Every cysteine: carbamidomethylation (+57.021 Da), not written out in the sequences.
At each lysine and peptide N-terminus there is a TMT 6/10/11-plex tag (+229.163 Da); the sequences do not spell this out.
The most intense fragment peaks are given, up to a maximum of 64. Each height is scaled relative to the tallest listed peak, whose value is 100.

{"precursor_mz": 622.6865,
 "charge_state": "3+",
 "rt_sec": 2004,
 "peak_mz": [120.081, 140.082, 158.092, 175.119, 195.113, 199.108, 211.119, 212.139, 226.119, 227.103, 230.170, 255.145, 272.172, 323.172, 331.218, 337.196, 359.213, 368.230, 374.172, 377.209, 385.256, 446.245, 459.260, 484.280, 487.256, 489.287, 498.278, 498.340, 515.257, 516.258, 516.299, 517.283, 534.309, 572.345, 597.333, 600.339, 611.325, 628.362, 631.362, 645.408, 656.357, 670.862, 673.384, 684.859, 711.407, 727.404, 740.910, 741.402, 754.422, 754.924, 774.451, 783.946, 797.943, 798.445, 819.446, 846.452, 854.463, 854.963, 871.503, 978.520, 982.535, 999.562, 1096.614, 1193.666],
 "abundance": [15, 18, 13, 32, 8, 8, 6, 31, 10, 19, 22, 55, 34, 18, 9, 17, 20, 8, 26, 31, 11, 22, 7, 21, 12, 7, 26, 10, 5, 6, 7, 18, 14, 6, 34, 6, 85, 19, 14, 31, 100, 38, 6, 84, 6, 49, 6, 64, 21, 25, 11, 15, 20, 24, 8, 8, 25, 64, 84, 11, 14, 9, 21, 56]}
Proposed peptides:
1. ESARPPQPEFLLPR (confidence 99%)
Mods: only the fixed ones
Molecular formula: C82[13C]4H137N22[15N]O23
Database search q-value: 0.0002
Protein: Caytaxin (Atcay, Q1M168)
Peak assignments:
175.119 → y1
272.172 → y2
385.256 → y3
498.340 → y4
645.408 → y5
774.451 → y6
871.503 → y7
999.562 → y8
1096.614 → y9
1193.666 → y10
597.333 → y10 2+
754.422 → y13 2+
359.213 → b1
446.245 → b2
517.283 → b3
673.384 → b4
337.196 → b4 2+
498.278 → b7 2+
611.325 → b9 2+
684.859 → b10 2+
741.402 → b11 2+
797.943 → b12 2+
158.092 → y1-NH3
255.145 → y2-NH3
368.230 → y3-NH3
982.535 → y8-NH3
656.357 → b4-NH3
377.209 → b5-NH3 2+
978.520 → b7-NH3
331.218 → a1
489.287 → a3
195.113 → PP internal
199.108 → PE-CO internal
226.119 → PQ internal
227.103 → PE internal
323.172 → PPQ internal
374.172 → PEF internal
487.256 → PEFL internal
600.339 → PEFLL internal
120.081 → immonium F
230.170 → cleaved tag
754.924 → y13 2+ 13C
798.445 → b12 2+ 13C

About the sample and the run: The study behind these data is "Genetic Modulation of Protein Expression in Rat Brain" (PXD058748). The sample was prepared from Rattus norvegicus. Conditions of this sample: material: whole brain. enzyme=trypsin. MS instrument: Orbitrap Fusion | fragmentation: HCD.